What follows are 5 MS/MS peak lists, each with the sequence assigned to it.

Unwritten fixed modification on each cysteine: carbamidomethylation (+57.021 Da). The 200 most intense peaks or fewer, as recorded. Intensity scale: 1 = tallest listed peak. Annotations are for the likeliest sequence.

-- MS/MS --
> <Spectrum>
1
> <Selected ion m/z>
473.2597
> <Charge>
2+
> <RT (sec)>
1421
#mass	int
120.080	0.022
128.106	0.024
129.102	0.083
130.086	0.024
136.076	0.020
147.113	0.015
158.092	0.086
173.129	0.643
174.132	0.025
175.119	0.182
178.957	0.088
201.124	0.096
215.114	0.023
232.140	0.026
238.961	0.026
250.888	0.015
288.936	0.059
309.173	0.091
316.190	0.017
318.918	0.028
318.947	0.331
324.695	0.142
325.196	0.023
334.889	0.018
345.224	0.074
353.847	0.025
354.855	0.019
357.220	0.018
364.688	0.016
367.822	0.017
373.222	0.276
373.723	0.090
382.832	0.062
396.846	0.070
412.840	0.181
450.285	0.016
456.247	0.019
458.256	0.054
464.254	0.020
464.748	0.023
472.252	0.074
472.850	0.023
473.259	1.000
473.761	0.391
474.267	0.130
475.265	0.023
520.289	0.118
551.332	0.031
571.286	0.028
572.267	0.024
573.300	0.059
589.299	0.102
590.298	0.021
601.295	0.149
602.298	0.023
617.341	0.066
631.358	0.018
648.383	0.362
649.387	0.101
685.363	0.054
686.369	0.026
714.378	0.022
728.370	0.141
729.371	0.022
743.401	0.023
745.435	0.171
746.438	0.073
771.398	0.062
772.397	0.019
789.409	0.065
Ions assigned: 175.119 (y1 +R); 232.140 (y2 +G); 345.224 (y3 +L); 589.299 (y5 +DE); 201.124 (b2 +SI); 357.220 (b3 +R); 601.295 (b5 +DE); 714.378 (b6 +L); 771.398 (b7 +G); 158.092 (y1-NH3); 215.114 (y2-NH3); 571.286 (y5-H2O); 572.267 (y5-NH3); 728.370 (y6-NH3); 364.688 (y6-NH3(2+)); 173.129 (a2); 573.300 (a5); 743.401 (a7); 464.254 (p-H2O(2+)); 464.748 (p-NH3(2+)); 473.259 (p(2+)); 174.132 (a2 M+1); 473.761 (p(2+) M+1); 474.267 (p(2+) M+2); 590.298 (y5 M+1); 602.298 (b5 M+1); 729.371 (y6-NH3 M+1); 772.397 (b7 M+1)
Likeliest peptide: SIRDELGR
Estimated confidence: secure
Molecular formula: C38H68N14O14
Matched intensity: 53%
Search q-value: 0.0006
Precursor neutral mass: 944.505 Da

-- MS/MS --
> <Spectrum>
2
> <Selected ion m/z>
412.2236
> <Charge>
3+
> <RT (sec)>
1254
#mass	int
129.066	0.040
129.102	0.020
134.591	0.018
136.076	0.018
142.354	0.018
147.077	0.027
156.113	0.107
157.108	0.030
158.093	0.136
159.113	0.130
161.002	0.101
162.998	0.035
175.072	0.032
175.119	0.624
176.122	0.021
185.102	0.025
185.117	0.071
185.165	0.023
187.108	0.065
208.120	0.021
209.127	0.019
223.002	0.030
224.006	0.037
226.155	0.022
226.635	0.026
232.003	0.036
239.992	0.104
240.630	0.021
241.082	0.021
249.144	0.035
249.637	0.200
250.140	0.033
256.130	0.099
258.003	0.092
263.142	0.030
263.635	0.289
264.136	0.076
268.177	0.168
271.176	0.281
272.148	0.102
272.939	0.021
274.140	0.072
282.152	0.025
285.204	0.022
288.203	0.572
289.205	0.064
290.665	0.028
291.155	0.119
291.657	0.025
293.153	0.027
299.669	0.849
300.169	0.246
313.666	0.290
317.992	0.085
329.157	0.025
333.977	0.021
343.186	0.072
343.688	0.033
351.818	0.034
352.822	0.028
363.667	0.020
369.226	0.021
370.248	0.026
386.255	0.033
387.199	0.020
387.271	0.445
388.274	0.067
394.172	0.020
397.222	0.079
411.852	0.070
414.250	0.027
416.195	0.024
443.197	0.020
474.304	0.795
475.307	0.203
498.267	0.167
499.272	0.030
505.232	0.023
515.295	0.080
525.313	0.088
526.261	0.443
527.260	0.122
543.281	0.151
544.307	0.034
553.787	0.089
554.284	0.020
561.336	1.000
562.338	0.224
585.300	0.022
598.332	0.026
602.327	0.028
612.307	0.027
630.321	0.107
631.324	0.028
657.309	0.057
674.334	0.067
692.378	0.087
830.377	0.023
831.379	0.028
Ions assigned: 175.119 (y1 +R); 288.203 (y2 +L); 387.271 (y3 +V); 474.304 (y4 +S); 561.336 (y5 +S); 692.378 (y6 +M); 553.787 (y9(2+) +REE); 285.204 (b2 +KR); 414.250 (b3 +E); 543.281 (b4 +E); 272.148 (b4(2+)); 674.334 (b5 +M); 157.108 (y1-H2O); 158.093 (y1-NH3); 271.176 (y2-NH3); 370.248 (y3-NH3); 544.307 (y5-NH3); 268.177 (b2-NH3); 134.591 (b2-NH3(2+)); 397.222 (b3-NH3); 526.261 (b4-NH3); 263.142 (b4-H2O(2+)); 263.635 (b4-NH3(2+)); 657.309 (b5-NH3); 329.157 (b5-NH3(2+)); 830.377 (b7-H2O); 386.255 (a3); 515.295 (a4); 147.077 (int. SS-CO); 159.113 (int. SV-CO); 175.072 (int. SS); 187.108 (int. SV); 256.130 (int. SSV-H2O); 274.140 (int. SSV); 176.122 (y1 M+1); 264.136 (b4-NH3(2+) M+1); 289.205 (y2 M+1); 388.274 (y3 M+1); 475.307 (y4 M+1); 527.260 (b4-NH3 M+1); 554.284 (y9(2+) M+1); 562.338 (y5 M+1)
Likeliest peptide: KREEMSSVLR
Estimated confidence: secure
Molecular formula: C50H91N17O17S
Matched intensity: 65%
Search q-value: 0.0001
Precursor neutral mass: 1233.649 Da

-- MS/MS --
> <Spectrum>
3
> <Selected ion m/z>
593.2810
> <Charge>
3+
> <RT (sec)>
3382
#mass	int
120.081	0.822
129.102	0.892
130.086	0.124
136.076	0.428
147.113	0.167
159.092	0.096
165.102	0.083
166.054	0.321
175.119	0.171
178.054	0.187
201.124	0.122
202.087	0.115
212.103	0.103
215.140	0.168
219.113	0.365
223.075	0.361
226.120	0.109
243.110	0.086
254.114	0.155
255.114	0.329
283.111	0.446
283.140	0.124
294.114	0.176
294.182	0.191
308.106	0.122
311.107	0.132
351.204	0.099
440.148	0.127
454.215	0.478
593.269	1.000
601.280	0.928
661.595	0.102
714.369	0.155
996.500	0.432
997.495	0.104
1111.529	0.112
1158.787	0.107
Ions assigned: 147.113 (y1 +K); 294.182 (y2 +F); 454.215 (y3 +C); 601.280 (y4 +F); 714.369 (y5 +I); 996.500 (y8 +PNA); 1111.529 (y9 +D); 311.107 (b2 +M(+15.99)Y); 440.148 (b3 +E); 129.102 (y1-H2O); 130.086 (y1-NH3); 283.111 (a2); 212.103 (int. PN); 283.140 (int. PNA); 308.106 (int. FC); 120.081 (imm. F); 136.076 (imm. Y); 997.495 (y8 M+1)
Likeliest peptide: M(+15.99)YEVKDPNAIFCFK
Estimated confidence: secure
Molecular formula: C81H120N18O23S2
Matched intensity: 59%
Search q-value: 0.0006
Precursor neutral mass: 1776.821 Da

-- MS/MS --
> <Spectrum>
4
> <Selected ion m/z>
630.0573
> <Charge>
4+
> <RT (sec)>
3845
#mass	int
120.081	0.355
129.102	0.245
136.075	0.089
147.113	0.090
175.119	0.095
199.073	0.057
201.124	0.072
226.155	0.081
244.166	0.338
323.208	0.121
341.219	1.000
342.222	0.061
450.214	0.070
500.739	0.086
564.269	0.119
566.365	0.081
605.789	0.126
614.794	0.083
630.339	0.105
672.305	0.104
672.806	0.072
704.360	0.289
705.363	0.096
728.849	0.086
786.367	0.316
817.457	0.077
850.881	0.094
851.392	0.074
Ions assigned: 147.113 (y1 +K); 244.166 (y2 +P); 341.219 (y3 +P); 704.360 (y6 +DTF); 564.269 (b9(2+)); 614.794 (b10(2+) +T); 728.849 (b12(2+) +LD); 786.367 (b13(2+) +D); 850.881 (b14(2+) +E); 129.102 (y1-H2O); 226.155 (y2-H2O); 323.208 (y3-H2O); 605.789 (b10-H2O(2+)); 201.124 (a2); 120.081 (imm. F); 136.075 (imm. Y); 342.222 (y3 M+1); 705.363 (y6 M+1)
Likeliest peptide: LDYRPVHMDTLDDEIDTFPPK
Estimated confidence: probable
Molecular formula: C112H169N27O37S
Matched intensity: 82%
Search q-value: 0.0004
Precursor neutral mass: 2516.200 Da

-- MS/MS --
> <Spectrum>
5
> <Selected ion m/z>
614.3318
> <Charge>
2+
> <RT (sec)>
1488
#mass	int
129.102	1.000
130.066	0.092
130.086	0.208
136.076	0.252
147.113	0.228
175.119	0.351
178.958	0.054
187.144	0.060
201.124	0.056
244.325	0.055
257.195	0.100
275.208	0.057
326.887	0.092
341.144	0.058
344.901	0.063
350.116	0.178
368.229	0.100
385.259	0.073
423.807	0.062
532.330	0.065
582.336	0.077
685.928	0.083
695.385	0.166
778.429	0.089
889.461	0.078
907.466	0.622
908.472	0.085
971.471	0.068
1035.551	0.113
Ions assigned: 175.119 (y1 +R); 385.259 (y3 +PI); 532.330 (y4 +F); 695.385 (y5 +Y); 971.471 (y7 +EM(+15.99)); 257.195 (b2 +KK); 778.429 (y6-CH4SO); 907.466 (y7-CH4SO); 368.229 (b3-H2O); 1035.551 (b8-H2O); 582.336 (p-CH4SO(2+)); 136.076 (imm. Y); 908.472 (y7-CH4SO M+1)
Likeliest peptide: KKEM(+15.99)YFPIR
Estimated confidence: secure
Molecular formula: C57H90N14O14S
Matched intensity: 47%
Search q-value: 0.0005
Precursor neutral mass: 1226.649 Da

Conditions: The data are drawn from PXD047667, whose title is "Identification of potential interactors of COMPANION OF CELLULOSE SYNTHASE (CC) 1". The sample originates from Arabidopsis thaliana. The sample: material: seedlings; time: 10 days growth; medium: liquid half-strength Murashige and Skoog with 1% sucrose; extract: microsomal fraction, anti-GFP immunoprecipitation. For digestion, trypsin was used. The instrument in this experiment was Q Exactive HF; ions were fragmented by HCD.